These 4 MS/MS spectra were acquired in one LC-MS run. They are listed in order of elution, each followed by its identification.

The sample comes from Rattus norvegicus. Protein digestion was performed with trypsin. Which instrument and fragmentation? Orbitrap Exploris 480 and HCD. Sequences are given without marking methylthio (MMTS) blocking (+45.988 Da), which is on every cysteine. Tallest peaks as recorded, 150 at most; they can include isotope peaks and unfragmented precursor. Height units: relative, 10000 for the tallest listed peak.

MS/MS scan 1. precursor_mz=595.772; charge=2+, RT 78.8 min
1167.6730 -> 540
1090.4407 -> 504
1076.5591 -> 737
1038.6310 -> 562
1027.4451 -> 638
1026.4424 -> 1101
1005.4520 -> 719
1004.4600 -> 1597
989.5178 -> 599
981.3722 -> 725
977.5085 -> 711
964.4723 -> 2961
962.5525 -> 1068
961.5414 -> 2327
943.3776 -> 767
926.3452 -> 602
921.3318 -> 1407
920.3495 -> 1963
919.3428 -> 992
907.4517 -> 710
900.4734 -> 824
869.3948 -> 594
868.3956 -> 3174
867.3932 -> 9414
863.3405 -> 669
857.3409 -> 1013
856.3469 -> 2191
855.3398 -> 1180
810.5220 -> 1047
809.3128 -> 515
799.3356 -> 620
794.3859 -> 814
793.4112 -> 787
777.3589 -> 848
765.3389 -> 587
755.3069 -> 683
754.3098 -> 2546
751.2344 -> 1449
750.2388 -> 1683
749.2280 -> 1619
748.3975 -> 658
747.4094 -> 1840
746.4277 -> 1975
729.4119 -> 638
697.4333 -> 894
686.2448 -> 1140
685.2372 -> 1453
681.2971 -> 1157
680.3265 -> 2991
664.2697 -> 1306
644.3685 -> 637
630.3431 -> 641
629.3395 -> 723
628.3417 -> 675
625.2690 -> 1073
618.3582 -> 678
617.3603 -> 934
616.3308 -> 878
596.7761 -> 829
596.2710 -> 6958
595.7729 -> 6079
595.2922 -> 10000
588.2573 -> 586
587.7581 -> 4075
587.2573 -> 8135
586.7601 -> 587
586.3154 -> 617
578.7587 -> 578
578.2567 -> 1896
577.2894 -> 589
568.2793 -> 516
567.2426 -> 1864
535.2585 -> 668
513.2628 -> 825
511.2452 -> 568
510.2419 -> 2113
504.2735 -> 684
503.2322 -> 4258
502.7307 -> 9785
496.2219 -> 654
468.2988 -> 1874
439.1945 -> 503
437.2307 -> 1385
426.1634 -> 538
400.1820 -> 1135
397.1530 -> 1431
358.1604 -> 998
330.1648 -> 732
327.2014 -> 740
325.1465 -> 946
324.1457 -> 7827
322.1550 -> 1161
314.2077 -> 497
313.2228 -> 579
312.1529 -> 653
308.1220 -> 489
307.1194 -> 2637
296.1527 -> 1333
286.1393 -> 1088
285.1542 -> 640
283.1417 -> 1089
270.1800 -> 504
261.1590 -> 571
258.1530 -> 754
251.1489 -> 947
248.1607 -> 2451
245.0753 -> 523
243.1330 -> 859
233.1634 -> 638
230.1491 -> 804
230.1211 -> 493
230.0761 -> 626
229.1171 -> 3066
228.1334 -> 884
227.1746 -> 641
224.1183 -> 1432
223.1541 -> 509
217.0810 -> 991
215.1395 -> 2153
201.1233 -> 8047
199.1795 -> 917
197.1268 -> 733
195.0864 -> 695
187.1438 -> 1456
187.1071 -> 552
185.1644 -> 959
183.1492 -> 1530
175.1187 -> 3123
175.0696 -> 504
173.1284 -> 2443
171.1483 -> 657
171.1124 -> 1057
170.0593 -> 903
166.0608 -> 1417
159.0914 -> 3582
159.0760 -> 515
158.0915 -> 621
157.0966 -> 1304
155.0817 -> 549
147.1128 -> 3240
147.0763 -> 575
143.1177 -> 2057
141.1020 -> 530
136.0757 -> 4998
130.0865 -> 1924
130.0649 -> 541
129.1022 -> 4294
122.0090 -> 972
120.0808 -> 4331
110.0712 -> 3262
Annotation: 147.1128: y1, 248.1607: y2, 397.1530: y3, 510.2419: y4, 625.2690: y5, 754.3098: y6, 867.3932: y7, 1004.4600: y8, 502.7307: y8++, 324.1457: b2, 437.2307: b3, 681.2971: b5, 794.3859: b6, 943.3776: b7, 129.1022: y1-H2O, 130.0865: y1-NH3, 230.1491: y2-H2O, 296.1527: a2, 586.7601: parent-H2O++, 587.2573: parent-NH3++, 595.7729: parent++, 110.0712: imm(H), 159.0914: imm(W), 325.1465: b2 isotope, 503.2322: y8++ isotope, 511.2452: y4 isotope, 587.7581: parent-NH3++ isotope, 588.2573: parent-NH3++ 2nd isotope, 596.2710: parent++ isotope, 596.7761: parent++ 2nd isotope, 755.3069: y6 isotope, 868.3956: y7 isotope, 869.3948: y7 2nd isotope
Assignment: WHLEDLCTK, probability 99%
Theoretical neutral mass: 1189.5260 Da | Residues whose order the peaks leave open: none
Likely co-fragmented peptide: IEDNFEDIITKPPVR, charge 3, m/z 595.99; its peaks: 175.1187: y1, 243.1330: b2, 358.1604: b3, 697.4333: y6, 810.5220: y7, 863.3405: b7, 1038.6310: y9, 1167.6730: y10

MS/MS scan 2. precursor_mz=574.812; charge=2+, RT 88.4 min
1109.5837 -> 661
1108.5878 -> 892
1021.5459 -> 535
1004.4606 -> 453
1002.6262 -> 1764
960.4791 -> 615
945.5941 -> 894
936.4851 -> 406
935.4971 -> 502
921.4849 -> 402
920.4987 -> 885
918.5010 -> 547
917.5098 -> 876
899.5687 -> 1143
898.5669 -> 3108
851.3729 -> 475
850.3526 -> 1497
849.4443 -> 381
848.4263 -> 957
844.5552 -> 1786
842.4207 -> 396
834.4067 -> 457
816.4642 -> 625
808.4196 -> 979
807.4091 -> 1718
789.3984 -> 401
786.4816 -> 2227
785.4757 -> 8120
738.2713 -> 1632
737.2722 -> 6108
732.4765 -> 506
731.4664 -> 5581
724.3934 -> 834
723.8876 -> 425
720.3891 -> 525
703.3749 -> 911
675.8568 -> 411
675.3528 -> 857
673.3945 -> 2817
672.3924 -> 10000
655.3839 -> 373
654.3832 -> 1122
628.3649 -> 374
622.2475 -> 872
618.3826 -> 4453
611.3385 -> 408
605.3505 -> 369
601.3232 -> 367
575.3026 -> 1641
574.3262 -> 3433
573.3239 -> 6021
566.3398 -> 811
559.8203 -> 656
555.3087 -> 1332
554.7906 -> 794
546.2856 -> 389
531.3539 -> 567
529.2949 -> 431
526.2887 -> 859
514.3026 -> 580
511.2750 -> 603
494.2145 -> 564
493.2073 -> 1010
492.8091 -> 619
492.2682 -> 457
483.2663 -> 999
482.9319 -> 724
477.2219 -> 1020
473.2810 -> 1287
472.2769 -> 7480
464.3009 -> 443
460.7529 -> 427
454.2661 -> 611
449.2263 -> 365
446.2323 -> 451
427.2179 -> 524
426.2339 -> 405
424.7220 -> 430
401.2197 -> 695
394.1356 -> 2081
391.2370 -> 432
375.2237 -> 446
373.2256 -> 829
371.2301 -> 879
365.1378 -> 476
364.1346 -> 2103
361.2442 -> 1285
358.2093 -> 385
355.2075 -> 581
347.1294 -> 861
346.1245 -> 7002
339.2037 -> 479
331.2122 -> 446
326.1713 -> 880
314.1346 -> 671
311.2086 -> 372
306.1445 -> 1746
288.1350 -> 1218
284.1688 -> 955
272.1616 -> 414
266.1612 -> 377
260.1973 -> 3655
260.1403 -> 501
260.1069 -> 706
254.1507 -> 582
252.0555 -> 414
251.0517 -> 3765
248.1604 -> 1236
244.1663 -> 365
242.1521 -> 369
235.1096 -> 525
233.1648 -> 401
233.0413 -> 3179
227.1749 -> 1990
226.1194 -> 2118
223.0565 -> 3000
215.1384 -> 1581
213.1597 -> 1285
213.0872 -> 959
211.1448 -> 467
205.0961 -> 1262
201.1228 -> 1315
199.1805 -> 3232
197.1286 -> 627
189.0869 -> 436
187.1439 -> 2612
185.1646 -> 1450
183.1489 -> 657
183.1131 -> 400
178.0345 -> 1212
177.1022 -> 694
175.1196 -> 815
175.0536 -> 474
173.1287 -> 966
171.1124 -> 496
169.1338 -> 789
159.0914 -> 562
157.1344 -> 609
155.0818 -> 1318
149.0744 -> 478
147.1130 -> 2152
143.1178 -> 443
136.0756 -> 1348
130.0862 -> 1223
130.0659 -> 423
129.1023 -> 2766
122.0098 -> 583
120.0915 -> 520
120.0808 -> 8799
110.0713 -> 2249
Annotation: 147.1130: y1, 260.1973: y2, 375.2237: y3, 472.2769: y4, 672.3924: y6, 785.4757: y7, 898.5669: y8, 251.0517: b2, 364.1346: b3, 477.2219: b4, 129.1023: y1-H2O, 130.0862: y1-NH3, 454.2661: y4-H2O, 555.3087: y5-H2O, 654.3832: y6-H2O, 233.0413: b2-H2O, 346.1245: b3-H2O, 122.0098: a1, 223.0565: a2, 449.2263: a4, 314.1346: TPD internal, 326.1713: PDL internal, 427.2179: TPDL internal, 252.0555: b2 isotope, 347.1294: b3-H2O isotope, 365.1378: b3 isotope, 473.2810: y4 isotope, 655.3839: y6-H2O isotope, 673.3945: y6 isotope, 786.4816: y7 isotope, 899.5687: y8 isotope
Assignment: CTLLVTPDLK, probability 99%
Theoretical neutral mass: 1147.5981 Da | Protein match: Myomesin 2 (Myom2, A0A8I6AC90) | Residues whose order the peaks leave open: C1-T2, V5-T6
Likely co-fragmented peptide: FGTLLSAVITK, charge 2, m/z 575.35; its peaks: 205.0961: b2, 248.1604: y2, 306.1445: b3, 361.2442: y3, 531.3539: y5, 618.3826: y6, 731.4664: y7, 844.5552: y8, 945.5941: y9, 1002.6262: y10

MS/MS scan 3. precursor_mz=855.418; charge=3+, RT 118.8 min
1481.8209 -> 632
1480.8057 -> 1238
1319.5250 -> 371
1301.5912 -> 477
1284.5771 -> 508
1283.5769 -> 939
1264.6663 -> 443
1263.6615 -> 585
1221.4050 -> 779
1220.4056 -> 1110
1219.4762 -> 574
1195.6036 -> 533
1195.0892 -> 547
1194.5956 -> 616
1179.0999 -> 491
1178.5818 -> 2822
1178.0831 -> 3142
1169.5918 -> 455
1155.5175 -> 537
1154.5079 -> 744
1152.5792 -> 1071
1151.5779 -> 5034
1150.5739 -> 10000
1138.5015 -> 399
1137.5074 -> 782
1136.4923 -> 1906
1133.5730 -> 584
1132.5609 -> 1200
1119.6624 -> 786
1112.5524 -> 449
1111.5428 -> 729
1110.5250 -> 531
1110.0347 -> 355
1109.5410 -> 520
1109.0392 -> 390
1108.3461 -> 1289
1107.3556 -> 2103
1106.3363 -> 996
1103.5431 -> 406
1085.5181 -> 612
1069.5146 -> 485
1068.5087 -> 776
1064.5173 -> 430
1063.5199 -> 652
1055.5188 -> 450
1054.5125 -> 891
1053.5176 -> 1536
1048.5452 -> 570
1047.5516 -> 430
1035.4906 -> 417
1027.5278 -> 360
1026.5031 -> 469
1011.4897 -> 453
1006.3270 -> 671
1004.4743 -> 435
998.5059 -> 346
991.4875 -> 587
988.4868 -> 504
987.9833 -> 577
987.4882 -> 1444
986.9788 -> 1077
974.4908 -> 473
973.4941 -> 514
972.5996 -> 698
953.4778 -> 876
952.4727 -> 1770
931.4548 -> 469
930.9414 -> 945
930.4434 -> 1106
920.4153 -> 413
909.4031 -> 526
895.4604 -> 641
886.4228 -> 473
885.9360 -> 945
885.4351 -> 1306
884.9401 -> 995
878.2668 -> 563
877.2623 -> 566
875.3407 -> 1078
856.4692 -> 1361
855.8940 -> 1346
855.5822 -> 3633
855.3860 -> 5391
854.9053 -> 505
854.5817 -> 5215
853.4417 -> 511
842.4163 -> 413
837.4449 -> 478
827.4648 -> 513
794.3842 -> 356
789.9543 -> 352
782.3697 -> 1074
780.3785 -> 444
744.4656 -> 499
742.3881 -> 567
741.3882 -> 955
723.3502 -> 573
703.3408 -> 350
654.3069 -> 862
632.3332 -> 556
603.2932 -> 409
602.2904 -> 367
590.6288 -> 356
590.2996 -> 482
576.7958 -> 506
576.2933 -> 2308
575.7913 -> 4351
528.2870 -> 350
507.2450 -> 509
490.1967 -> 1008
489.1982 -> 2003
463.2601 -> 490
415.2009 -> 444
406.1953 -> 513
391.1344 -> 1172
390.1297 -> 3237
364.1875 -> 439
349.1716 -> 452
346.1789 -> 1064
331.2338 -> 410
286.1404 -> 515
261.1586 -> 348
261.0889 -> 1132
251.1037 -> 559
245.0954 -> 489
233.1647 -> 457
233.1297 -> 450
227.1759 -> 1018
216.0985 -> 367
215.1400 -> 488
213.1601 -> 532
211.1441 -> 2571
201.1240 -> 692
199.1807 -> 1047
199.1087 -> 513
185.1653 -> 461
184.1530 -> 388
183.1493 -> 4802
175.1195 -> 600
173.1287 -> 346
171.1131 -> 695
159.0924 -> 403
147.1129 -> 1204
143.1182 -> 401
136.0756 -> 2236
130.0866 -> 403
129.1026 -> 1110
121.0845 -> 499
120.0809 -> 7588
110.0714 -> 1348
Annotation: 147.1129: y1, 349.1716: y3, 406.1953: y4, 507.2450: y5, 654.3069: y6, 782.3697: y7, 895.4604: y8, 952.4727: y9, 1053.5176: y10, 1150.5739: y11, 575.7913: y11++, 1263.6615: y12, 632.3332: y12++, 251.1037: b2, 364.1875: b3, 463.2601: b4, 723.3502: b6, 794.3842: b7, 909.4031: b8, 1154.5079: b11, 1301.5912: b12, 129.1026: y1-H2O, 130.0866: y1-NH3, 1132.5609: y11-H2O, 346.1789: b3-H2O, 1136.4923: b11-H2O, 1283.5769: b12-H2O, 143.1182: GL-CO internal, 171.1131: GL internal, 173.1287: SL-CO internal, 183.1493: LP-CO internal, 185.1653: LV-CO internal, 199.1087: PT internal, 201.1240: SL internal, 211.1441: LP internal, 213.1601: LV internal, 233.1647: FL-CO internal, 261.0889: ME internal, 261.1586: FL internal, 120.0809: imm(F), 136.0756: imm(Y), 121.0845: imm(F) isotope, 184.1530: LP-CO internal isotope, 576.2933: y11++ isotope, 576.7958: y11++ 2nd isotope, 953.4778: y9 isotope, 1054.5125: y10 isotope, 1055.5188: y10 2nd isotope, 1133.5730: y11-H2O isotope, 1151.5779: y11 isotope, 1152.5792: y11 2nd isotope, 1155.5175: b11 isotope, 1264.6663: y12 isotope, 1284.5771: b12-H2O isotope
Assignment: YSLVMEADSGTFLPTGLQFTGSDK, probability 99%
Theoretical neutral mass: 2563.2152 Da | Protein match: Carboxypeptidase Q (Cpq, Q6IRK9) | Residues whose order the peaks leave open: Y1-S2, M5-E6, S9-T11, S22-D23

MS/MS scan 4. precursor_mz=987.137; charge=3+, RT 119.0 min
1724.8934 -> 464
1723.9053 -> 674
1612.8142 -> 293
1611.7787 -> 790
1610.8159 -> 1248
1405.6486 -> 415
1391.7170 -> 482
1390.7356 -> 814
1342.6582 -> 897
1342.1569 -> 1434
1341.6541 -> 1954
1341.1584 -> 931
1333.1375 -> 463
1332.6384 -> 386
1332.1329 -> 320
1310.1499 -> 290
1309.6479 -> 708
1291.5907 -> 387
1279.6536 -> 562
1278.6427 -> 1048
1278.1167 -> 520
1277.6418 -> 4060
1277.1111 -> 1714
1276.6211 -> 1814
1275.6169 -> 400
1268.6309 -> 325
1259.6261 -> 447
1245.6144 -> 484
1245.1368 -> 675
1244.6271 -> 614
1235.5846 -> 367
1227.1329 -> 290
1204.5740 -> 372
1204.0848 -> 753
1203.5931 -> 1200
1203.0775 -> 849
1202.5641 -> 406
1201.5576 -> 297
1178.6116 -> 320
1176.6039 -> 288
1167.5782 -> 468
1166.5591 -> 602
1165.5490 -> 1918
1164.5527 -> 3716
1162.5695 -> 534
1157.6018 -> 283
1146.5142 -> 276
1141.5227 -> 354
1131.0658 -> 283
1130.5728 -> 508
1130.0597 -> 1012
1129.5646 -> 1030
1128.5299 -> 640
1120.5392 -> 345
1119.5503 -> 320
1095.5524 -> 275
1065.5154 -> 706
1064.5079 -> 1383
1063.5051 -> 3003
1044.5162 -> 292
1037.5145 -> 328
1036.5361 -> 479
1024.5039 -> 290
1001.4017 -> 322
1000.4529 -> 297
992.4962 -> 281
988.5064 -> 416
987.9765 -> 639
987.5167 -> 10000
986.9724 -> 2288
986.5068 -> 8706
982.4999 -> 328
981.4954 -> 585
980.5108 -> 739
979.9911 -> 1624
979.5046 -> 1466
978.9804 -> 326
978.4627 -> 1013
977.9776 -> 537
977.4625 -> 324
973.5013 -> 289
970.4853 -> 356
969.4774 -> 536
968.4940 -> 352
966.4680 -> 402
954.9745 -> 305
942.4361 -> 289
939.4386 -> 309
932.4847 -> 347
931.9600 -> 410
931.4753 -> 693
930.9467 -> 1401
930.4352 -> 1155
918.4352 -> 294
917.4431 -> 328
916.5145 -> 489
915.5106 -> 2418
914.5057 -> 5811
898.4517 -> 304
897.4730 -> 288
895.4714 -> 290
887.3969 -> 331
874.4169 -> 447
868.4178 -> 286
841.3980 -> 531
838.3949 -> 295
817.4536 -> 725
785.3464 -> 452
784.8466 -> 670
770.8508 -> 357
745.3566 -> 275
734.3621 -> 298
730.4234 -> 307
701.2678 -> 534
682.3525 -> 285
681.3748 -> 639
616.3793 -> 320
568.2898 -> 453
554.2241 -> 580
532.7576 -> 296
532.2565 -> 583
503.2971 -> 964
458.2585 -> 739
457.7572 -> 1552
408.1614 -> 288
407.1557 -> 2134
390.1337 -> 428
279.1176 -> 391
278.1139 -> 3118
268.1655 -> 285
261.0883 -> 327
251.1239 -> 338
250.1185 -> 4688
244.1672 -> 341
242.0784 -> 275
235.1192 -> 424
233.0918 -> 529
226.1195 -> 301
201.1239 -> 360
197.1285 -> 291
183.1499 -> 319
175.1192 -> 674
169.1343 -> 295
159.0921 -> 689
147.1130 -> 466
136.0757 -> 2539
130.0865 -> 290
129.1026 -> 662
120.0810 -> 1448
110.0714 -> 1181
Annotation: 175.1192: y1, 503.2971: y5, 616.3793: y6, 730.4234: y7, 817.4536: y8, 914.5057: y9, 457.7572: y9++, 1063.5051: y10, 532.2565: y10++, 1164.5527: y11, 1277.6418: y12, 1390.7356: y13, 1610.8159: y15, 1723.9053: y16, 979.5046: y18++, 1036.5361: y19++, 1129.5646: y20++, 1203.0775: y21++, 1276.6211: y22++, 1341.1584: y23++, 278.1139: b2, 407.1557: b3, 554.2241: b4, 701.2678: b5, 1001.4017: b7, 784.8466: b12++, 897.4730: y9-NH3, 1259.6261: y12-H2O, 1244.6271: y22-CH4SO++, 1332.1329: y23-H2O++, 261.0883: b2-NH3, 390.1337: b3-NH3, 939.4386: b15-H2O++, 250.1185: a2, 235.1192: PH internal, 568.2898: PHLGY internal, 681.3748: PHLGYI internal, 110.0714: imm(H), 120.0810: imm(F), 136.0757: imm(Y), 159.0921: imm(W), 251.1239: a2 isotope, 279.1176: b2 isotope, 408.1614: b3 isotope, 458.2585: y9++ isotope, 532.7576: y10++ isotope, 785.3464: b12++ isotope, 915.5106: y9 isotope, 916.5145: y9 2nd isotope, 1064.5079: y10 isotope, 1065.5154: y10 2nd isotope, 1130.0597: y20++ isotope, 1165.5490: y11 isotope, 1166.5591: y11 2nd isotope, 1245.1368: y22-CH4SO++ isotope, 1278.6427: y12 isotope, 1279.6536: y12 2nd isotope, 1332.6384: y23-H2O++ isotope, 1333.1375: y23-H2O++ 2nd isotope, 1341.6541: y23++ isotope, 1342.1569: y23++ 2nd isotope, 1342.6582: y23++ 3rd isotope
Assignment: NYEFM[Oxidation]WNPHLGYILTCPSNLGTGLR isolated at M+1, probability 90%
Theoretical neutral mass: 2957.3663 Da | Residues whose order the peaks leave open: N1-Y2, P8-H9, G11-Y12, G21-L24